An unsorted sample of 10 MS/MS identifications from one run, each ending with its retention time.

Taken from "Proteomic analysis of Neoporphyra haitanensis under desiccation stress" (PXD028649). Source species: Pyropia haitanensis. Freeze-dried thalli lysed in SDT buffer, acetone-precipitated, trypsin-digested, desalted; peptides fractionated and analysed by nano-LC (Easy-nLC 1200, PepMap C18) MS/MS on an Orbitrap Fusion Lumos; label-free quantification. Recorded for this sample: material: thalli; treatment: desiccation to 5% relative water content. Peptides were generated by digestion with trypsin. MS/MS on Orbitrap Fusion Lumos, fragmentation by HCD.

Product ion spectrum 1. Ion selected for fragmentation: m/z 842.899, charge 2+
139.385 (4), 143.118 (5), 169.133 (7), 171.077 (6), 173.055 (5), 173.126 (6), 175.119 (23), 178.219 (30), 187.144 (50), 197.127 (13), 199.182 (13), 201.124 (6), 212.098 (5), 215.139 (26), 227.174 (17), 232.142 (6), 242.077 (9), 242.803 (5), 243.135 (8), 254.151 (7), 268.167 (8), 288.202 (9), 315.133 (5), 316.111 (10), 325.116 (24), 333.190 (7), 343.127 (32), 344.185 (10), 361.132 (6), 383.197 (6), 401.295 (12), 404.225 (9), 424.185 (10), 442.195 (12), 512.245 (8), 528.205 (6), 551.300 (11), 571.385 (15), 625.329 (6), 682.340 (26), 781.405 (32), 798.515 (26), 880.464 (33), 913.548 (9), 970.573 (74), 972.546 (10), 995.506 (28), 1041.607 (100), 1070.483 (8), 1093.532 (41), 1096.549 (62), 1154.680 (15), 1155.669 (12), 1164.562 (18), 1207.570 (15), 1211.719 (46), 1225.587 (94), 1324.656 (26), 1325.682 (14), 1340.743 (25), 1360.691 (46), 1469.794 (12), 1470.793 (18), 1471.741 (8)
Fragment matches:
- 175.119: y(1)+ +R
- 232.142: y(2)+ +G
- 333.190: y(3)+ +T
- 404.225: y(4)+ +A
- 551.300: y(5)+ +F
- 682.340: y(6)+ +M
- 781.405: y(7)+ +V
- 880.464: y(8)+ +V
- 995.506: y(9)+ +D
- 1096.549: y(10)+ +T
- 1225.587: y(11)+ +E
- 1324.656: y(12)+ +V
- 173.055: b(2)+ +DG
- 361.132: b(4)+ +ST
- 1207.570: y(11)-H2O+
- 242.077: b(3)-H2O+
- 343.127: b(4)-H2O+
- 442.195: b(5)-H2O+
Sequence: DGSTVETDVVMFATGR
How sure: 99%
Probable second peptide in the scan: TLEEGLAGDNIGILLR, 2+, precursor 842.47. Ions: b(2)+ 215.139, y(2)+ 288.202, y(8)+ 913.548, y(9)+ 970.573, y(10)+ 1041.607, y(12)+ 1211.719, y(14)+ 1469.794
Elution time: 54.7 minutes

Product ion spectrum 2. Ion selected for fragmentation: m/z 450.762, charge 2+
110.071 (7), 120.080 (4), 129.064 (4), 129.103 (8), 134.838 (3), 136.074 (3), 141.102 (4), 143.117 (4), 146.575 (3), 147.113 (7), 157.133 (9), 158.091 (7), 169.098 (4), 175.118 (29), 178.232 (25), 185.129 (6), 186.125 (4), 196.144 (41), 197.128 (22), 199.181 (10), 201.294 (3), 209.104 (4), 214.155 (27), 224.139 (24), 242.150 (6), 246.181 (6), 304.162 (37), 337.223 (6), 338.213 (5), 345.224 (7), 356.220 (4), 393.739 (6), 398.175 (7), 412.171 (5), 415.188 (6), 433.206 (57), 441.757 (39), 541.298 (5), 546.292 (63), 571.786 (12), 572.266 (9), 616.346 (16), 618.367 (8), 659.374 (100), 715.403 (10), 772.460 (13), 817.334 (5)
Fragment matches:
- 175.118: y(1)+ +R
- 304.162: y(2)+ +E
- 433.206: y(3)+ +E
- 546.292: y(4)+ +I
- 659.374: y(5)+ +L
- 772.460: y(6)+ +L
- 242.150: b(2)+ +QL
- 158.091: y(1)-NH3+
- 415.188: y(3)-H2O+
- 224.139: b(2)-H2O+
- 337.223: b(3)-H2O+
- 338.213: b(3)-NH3+
- 214.155: a(2)+
- 441.757: p-H2O++
- 356.220: int(LIE)
Sequence: QLLIEER
How sure: 99%
Elution time: 24.0 minutes

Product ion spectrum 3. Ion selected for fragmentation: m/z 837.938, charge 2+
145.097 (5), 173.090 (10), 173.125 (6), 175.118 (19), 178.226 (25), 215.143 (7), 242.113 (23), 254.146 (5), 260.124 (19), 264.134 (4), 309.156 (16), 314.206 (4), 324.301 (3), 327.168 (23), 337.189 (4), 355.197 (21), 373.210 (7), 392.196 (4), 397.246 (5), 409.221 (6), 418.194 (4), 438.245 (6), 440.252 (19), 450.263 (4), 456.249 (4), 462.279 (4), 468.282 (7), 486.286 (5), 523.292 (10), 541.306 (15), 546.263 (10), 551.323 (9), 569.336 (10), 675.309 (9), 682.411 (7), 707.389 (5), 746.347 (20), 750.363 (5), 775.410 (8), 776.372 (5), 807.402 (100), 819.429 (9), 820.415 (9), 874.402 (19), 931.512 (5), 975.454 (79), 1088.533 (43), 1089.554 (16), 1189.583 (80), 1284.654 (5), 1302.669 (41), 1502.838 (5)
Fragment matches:
- 175.118: y(1)+ +R
- 546.263: y(4)+ +QQD
- 675.309: y(5)+ +E
- 746.347: y(6)+ +A
- 874.402: y(7)+ +Q
- 975.454: y(8)+ +T
- 1088.533: y(9)+ +I
- 1189.583: y(10)+ +T
- 1302.669: y(11)+ +L
- 173.090: b(2)+ +TA
- 260.124: b(3)+ +S
- 373.210: b(4)+ +I
- 486.286: b(5)+ +L
- 1284.654: y(11)-H2O+
- 242.113: b(3)-H2O+
- 355.197: b(4)-H2O+
- 468.282: b(5)-H2O+
- 569.336: b(6)-H2O+
- 682.411: b(7)-H2O+
- 145.097: a(2)+
- 314.206: int(SIL)
Sequence: TASILTITQAEQQDR
How sure: 99%
Elution time: 36.1 minutes

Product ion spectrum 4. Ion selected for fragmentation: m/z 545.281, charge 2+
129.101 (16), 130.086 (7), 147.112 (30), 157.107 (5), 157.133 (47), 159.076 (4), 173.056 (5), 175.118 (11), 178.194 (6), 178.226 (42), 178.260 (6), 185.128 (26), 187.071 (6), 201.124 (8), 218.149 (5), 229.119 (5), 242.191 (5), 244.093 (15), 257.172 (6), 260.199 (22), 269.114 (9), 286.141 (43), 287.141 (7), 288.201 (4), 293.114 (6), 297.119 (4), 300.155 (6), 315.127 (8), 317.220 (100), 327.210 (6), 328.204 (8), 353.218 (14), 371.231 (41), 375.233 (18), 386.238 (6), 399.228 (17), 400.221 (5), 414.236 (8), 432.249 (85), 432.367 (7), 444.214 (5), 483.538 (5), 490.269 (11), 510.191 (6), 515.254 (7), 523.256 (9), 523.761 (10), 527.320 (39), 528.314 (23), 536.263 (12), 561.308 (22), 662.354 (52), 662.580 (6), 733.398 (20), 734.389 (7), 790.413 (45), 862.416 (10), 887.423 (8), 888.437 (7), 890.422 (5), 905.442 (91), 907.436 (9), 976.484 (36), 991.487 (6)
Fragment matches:
- 175.118: y(1)+ +R
- 288.201: y(2)+ +L
- 375.233: y(3)+ +S
- 490.269: y(4)+ +D
- 561.308: y(5)+ +A
- 662.354: y(6)+ +T
- 733.398: y(7)+ +A
- 790.413: y(8)+ +G
- 905.442: y(9)+ +D
- 976.484: y(10)+ +A
- 185.128: b(2)+ +LA
- 300.155: b(3)+ +D
- 887.423: y(9)-H2O+
- 444.214: y(9)-H2O++
- 157.133: a(2)+
- 244.093: int(ADG)
Sequence: LADGATADSLR
How sure: 99%
Elution time: 13.8 minutes

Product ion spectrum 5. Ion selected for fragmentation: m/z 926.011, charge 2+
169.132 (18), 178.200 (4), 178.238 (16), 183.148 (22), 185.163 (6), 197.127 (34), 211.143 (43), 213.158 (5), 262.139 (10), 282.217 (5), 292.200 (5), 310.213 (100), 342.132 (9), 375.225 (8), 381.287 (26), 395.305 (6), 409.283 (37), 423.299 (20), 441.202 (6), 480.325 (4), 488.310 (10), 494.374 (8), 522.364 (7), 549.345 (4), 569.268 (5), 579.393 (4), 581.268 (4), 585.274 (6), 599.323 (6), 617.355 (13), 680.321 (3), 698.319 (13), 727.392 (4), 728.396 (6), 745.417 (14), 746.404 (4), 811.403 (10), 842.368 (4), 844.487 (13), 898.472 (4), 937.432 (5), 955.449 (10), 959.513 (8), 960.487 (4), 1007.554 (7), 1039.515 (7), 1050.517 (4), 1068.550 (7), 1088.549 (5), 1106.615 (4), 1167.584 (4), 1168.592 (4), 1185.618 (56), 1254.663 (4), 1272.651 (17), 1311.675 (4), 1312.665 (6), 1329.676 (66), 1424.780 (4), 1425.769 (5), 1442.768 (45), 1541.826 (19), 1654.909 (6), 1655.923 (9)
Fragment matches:
- 262.139: y(2)+ +DK
- 375.225: y(3)+ +L
- 488.310: y(4)+ +L
- 617.355: y(5)+ +E
- 745.417: y(6)+ +Q
- 844.487: y(7)+ +V
- 959.513: y(8)+ +D
- 1088.549: y(9)+ +E
- 1185.618: y(10)+ +P
- 1272.651: y(11)+ +S
- 1329.676: y(12)+ +G
- 1442.768: y(13)+ +L
- 1541.826: y(14)+ +V
- 1654.909: y(15)+ +L
- 197.127: b(2)+ +VP
- 310.213: b(3)+ +L
- 409.283: b(4)+ +V
- 522.364: b(5)+ +L
- 579.393: b(6)+ +G
- 1007.554: b(10)+
- 1106.615: b(11)+ +V
- 727.392: y(6)-H2O+
- 728.396: y(6)-NH3+
- 1167.584: y(10)-H2O+
- 1168.592: y(10)-NH3+
- 1311.675: y(12)-H2O+
- 292.200: b(3)-H2O+
- 169.132: a(2)+
- 282.217: a(3)+
- 381.287: a(4)+
- 494.374: a(5)+
- 342.132: int(PED)
- 423.299: int(PLVL)
- 441.202: int(PEDV)
- 480.325: int(PLVLG)
- 1655.923: y(15)+ M+1
Sequence: VPLVLGSPEDVQELLDK
How sure: 99%
Elution time: 56.6 minutes

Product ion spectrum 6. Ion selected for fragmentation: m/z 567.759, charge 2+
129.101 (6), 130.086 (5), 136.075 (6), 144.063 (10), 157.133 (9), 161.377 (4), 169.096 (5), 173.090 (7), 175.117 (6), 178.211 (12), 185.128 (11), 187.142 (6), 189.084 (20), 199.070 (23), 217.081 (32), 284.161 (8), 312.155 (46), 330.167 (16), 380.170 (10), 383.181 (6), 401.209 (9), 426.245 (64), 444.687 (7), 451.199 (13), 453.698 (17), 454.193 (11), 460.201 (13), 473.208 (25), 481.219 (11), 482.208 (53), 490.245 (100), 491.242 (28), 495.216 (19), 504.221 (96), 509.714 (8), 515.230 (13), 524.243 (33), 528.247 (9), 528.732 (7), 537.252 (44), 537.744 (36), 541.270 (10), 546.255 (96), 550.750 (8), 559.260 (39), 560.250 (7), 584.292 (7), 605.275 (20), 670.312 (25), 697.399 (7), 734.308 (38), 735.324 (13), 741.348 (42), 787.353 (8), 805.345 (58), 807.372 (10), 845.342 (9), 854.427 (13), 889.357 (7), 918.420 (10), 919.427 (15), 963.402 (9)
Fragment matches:
- 175.117: y(1)+ +R
- 490.245: y(4)+ +PAM[Oxidation]
- 605.275: y(5)+ +D
- 734.308: y(6)+ +E
- 805.345: y(7)+ +A
- 918.420: y(8)+ +L
- 217.081: b(2)+ +DT
- 330.167: b(3)+ +L
- 401.209: b(4)+ +A
- 426.245: y(4)-CH4SO+
- 541.270: y(5)-CH4SO+
- 670.312: y(6)-CH4SO+
- 741.348: y(7)-CH4SO+
- 787.353: y(7)-H2O+
- 451.199: y(8)-NH3++
- 199.070: b(2)-H2O+
- 312.155: b(3)-H2O+
- 189.084: a(2)+
Sequence: DTLAEDPAM[Oxidation]R
How sure: 99%
Elution time: 12.1 minutes

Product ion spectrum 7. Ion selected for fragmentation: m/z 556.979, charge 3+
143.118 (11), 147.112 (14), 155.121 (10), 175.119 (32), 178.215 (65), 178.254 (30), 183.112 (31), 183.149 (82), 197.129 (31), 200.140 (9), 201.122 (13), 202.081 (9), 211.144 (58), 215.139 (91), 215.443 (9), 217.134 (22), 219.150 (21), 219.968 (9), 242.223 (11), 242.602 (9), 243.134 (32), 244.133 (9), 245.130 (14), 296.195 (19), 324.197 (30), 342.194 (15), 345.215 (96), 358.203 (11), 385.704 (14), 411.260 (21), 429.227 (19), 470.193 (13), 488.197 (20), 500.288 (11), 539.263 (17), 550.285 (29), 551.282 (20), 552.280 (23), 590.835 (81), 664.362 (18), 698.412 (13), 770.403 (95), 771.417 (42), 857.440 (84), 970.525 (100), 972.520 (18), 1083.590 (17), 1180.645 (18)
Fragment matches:
- 147.112: y(1)+ +K
- 770.403: y(7)+
- 385.704: y(7)++
- 857.440: y(8)+ +S
- 429.227: y(8)++
- 970.525: y(9)+ +L
- 1083.590: y(10)+ +I
- 1180.645: y(11)+ +P
- 590.835: y(11)++
- 664.362: y(12)++ +F
- 243.134: b(2)+ +EI
- 244.133: y(2)-H2O+
- 324.197: b(3)-H2O+
- 215.139: a(2)+
- 183.112: int(LS-H2O)
- 183.149: int(PI-CO)
- 200.140: int(AK)
- 201.122: int(LS)
- 211.144: int(PI)
- 217.134: int(FP-CO)
- 245.130: int(FP)
- 411.260: int(PILS)
Sequence: EIVFPILSPDPAKDK
How sure: 99%
Elution time: 49.4 minutes

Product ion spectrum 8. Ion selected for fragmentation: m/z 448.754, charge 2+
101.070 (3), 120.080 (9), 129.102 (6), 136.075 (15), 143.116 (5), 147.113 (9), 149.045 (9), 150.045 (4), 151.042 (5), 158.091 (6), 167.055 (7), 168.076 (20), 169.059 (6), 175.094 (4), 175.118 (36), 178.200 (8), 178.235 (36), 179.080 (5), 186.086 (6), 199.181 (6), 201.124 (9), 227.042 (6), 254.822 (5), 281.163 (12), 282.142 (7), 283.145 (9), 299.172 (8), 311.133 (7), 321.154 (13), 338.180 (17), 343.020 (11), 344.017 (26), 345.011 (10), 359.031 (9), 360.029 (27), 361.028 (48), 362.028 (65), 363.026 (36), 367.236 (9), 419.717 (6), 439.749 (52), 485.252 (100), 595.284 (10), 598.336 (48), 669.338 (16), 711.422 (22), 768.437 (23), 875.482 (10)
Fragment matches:
- 175.118: y(1)+ +R
- 338.180: y(2)+ +Y
- 485.252: y(3)+ +F
- 598.336: y(4)+ +I
- 711.422: y(5)+ +L
- 768.437: y(6)+ +G
- 186.086: b(2)+ +QG
- 299.172: b(3)+ +L
- 321.154: y(2)-NH3+
- 168.076: b(2)-H2O+
- 169.059: b(2)-NH3+
- 281.163: b(3)-H2O+
- 282.142: b(3)-NH3+
- 101.070: a(1)+
- 158.091: a(2)+
- 439.749: p-H2O++
- 120.080: imm. F
- 136.075: imm. Y
Sequence: QGLIFYR
How sure: 99%
Elution time: 36.3 minutes

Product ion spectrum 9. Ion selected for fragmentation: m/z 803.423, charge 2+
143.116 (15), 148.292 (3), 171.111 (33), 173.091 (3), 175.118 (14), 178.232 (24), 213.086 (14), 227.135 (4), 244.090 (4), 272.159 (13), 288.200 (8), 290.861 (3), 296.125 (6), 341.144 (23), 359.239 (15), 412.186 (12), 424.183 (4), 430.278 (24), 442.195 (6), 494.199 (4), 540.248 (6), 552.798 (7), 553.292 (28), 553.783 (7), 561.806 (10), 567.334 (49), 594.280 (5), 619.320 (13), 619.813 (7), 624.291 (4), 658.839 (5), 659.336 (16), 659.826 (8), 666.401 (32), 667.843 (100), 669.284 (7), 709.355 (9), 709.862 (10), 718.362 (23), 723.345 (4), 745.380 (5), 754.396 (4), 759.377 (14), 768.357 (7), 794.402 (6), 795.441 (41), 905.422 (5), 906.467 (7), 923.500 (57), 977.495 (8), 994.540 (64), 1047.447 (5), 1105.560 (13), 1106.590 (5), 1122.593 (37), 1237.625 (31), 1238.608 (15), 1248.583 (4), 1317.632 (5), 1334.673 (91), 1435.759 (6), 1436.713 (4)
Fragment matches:
- 175.118: y(1)+ +R
- 288.200: y(2)+ +L
- 359.239: y(3)+ +A
- 430.278: y(4)+ +A
- 567.334: y(5)+ +H
- 666.401: y(6)+ +V
- 795.441: y(7)+ +E
- 923.500: y(8)+ +Q
- 994.540: y(9)+ +A
- 1122.593: y(10)+ +Q
- 561.806: y(10)++
- 1237.625: y(11)+ +D
- 619.320: y(11)++
- 1334.673: y(12)+ +P
- 667.843: y(12)++
- 718.362: y(13)++ +T
- 171.111: b(2)+ +VA
- 272.159: b(3)+ +T
- 624.291: b(12)++
- 659.826: b(13)++ +A
- 906.467: y(8)-NH3+
- 977.495: y(9)-NH3+
- 1105.560: y(10)-NH3+
- 552.798: y(10)-H2O++
- 553.292: y(10)-NH3++
- 1317.632: y(12)-NH3+
- 658.839: y(12)-H2O++
- 659.336: y(12)-NH3++
- 709.355: y(13)-H2O++
- 709.862: y(13)-NH3++
- 745.380: y(14)-NH3++
- 594.280: b(6)-H2O+
- 143.116: a(2)+
- 794.402: p-H2O++
- 173.091: int(AT)
- 213.086: int(PD)
- 244.090: int(DQ)
- 341.144: int(PDQ)
- 669.284: int(PDQAQE)
Sequence: VATPDQAQEVHAALR
How sure: 99%
Elution time: 18.0 minutes

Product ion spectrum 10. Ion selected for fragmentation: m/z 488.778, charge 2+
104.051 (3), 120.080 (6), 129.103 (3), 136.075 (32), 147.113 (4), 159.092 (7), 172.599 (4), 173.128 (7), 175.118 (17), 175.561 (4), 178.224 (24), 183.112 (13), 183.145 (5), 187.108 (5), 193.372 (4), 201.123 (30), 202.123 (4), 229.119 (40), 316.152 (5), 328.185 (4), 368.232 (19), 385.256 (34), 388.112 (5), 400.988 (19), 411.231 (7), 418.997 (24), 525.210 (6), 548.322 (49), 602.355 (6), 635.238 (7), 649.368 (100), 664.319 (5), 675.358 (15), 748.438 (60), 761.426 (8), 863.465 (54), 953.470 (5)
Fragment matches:
- 175.118: y(1)+ +R
- 385.256: y(3)+ +PI
- 548.322: y(4)+ +Y
- 649.368: y(5)+ +T
- 748.438: y(6)+ +V
- 863.465: y(7)+ +D
- 229.119: b(2)+ +LD
- 328.185: b(3)+ +V
- 368.232: y(3)-NH3+
- 201.123: a(2)+
- 316.152: int(DVT)
- 136.075: imm. Y
Sequence: LDVTYPIR
How sure: 99%
Elution time: 32.2 minutes